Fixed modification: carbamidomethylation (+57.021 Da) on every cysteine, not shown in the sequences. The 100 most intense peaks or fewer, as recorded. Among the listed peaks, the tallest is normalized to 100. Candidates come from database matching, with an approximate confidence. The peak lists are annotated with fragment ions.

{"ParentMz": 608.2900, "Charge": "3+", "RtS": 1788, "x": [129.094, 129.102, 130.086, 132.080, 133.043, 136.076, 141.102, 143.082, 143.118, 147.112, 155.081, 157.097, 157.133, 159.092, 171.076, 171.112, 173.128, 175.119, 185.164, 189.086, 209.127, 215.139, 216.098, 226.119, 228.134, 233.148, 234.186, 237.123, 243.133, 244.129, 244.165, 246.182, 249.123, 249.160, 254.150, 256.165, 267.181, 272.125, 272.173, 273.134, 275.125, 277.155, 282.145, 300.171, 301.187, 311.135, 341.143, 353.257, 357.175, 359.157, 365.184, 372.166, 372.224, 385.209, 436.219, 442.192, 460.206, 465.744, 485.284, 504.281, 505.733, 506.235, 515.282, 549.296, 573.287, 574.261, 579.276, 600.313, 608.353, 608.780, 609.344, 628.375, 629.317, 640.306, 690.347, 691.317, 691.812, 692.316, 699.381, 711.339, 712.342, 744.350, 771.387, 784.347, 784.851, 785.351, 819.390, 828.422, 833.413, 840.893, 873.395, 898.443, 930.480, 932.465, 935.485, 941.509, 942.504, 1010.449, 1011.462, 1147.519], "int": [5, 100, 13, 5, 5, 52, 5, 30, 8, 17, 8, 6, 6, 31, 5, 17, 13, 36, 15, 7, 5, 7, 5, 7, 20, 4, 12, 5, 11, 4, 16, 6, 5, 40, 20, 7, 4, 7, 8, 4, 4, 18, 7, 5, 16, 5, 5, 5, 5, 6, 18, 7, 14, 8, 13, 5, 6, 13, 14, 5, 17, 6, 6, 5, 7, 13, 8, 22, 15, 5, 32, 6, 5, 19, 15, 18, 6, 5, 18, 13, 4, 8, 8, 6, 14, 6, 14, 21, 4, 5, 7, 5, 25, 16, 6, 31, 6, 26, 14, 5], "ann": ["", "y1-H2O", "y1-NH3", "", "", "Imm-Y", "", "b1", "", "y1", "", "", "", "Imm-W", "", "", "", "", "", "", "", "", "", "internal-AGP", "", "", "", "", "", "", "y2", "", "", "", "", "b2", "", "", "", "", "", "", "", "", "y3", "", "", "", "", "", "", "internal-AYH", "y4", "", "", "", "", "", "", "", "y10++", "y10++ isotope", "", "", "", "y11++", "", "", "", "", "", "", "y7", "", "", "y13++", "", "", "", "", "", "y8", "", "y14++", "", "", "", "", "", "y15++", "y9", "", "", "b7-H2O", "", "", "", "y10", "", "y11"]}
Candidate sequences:
* [Carbamyl]-VIWAYHHEDAGEAGPK, 99%
Modified residues: carbamylation on the N-terminus | Molecular formula: C82H115N23O25 | Theoretical neutral mass: 1821.8434 Da | Error: +2.6 ppm | Explained intensity: 36% | Backbone bonds with an ion: 12 of 15 | Taxon: Homo sapiens

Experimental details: Derived from Homo sapiens. Pilot study comparing proteomics quantification strategies (label-free, tandem mass tag labelling and data-independent acquisition) on lung squamous cell carcinomas and adjacent lung tissues. This dataset is the label-free arm: four tumour and four adjacent non-tumour tissue samples, each split into 12 basic reversed-phase fractions and injected in duplicate. Recorded for this sample: material: lung tissue; clinical group: lung squamous cell carcinoma tumor; method: label-free LC-MS/MS, Q Exactive, basic reversed-phase fractionation; fraction: bRPLC fraction 01. The enzyme used for digestion was trypsin. Which fragmentation method? HCD.